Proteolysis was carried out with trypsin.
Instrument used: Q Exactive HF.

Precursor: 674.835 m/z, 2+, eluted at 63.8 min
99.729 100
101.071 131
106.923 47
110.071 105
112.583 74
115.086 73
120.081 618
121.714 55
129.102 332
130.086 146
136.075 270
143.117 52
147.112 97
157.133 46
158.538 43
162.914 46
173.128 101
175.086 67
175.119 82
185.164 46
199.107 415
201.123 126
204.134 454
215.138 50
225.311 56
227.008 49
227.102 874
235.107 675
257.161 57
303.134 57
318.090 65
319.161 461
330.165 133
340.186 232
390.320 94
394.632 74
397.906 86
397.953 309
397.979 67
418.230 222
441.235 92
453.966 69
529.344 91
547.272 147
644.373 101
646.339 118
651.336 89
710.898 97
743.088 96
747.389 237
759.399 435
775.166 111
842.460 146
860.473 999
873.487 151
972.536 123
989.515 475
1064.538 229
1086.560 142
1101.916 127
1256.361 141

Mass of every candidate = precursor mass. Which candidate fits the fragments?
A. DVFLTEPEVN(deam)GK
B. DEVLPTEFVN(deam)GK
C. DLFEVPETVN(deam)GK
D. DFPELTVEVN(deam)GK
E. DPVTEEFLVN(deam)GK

Option D, DFPELTVEVN(deam)GK.

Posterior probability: 0.99
Labelled peaks: 120.081 -> imm. F, 129.102 -> y1-18, 130.086 -> y1-17, 147.112 -> y1, 173.128 -> internal TV-28, 199.107 -> internal PE-28, 201.123 -> internal TV, 204.134 -> y2, 215.138 -> internal LT, 227.102 -> internal PE, 235.107 -> a2, 319.161 -> y3, 330.165 -> internal TVE, 340.186 -> internal PEL, 418.230 -> y4, 441.235 -> internal PELT, 547.272 -> y5, 646.339 -> y6, 747.389 -> y7, 842.460 -> y8-18, 860.473 -> y8, 989.515 -> y9, 1086.560 -> y10